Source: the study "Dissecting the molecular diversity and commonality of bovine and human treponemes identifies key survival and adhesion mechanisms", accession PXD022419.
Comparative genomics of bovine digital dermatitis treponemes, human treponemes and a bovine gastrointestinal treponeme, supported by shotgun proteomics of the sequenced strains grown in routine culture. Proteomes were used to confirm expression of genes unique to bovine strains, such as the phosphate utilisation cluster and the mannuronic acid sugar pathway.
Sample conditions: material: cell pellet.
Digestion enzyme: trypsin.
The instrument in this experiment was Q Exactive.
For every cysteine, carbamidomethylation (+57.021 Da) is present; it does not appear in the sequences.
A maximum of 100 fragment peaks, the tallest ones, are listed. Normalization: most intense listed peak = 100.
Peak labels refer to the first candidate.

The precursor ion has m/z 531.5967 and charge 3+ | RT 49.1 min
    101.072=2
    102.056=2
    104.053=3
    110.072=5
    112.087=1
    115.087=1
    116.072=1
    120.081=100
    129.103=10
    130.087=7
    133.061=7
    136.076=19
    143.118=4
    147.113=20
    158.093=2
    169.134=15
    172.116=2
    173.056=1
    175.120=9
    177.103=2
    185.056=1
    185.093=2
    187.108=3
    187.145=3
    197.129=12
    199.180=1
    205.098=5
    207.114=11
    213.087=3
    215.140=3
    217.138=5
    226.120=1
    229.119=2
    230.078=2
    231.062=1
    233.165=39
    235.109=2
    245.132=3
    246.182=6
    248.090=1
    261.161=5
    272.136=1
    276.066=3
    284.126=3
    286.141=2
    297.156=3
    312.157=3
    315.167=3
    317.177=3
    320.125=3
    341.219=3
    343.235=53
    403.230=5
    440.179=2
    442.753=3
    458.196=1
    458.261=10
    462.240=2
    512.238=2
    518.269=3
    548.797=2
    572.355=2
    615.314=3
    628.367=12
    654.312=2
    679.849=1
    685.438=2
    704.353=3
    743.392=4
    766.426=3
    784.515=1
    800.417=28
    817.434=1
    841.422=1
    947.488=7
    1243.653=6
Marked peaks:
mz,ion
175.120,y1
403.230,y3
615.314,y5
442.753,y7 2+
548.797,y9 2+
1243.653,y10
679.849,y11 2+
235.109,b2
158.093,y1-NH3
207.114,a2
312.157,internal-PDV
102.056,Imm-E
112.087,Imm-R-NH3
120.081,Imm-F
136.076,Imm-Y
Hits:
#1 AYDFPDRIPDVER (confident)
PTMs: none | Formula: C71H105N19O23 | Theoretical neutral mass: 1591.7631 Da | Error: +3.3 ppm | Precursor neutral mass: 1591.768 Da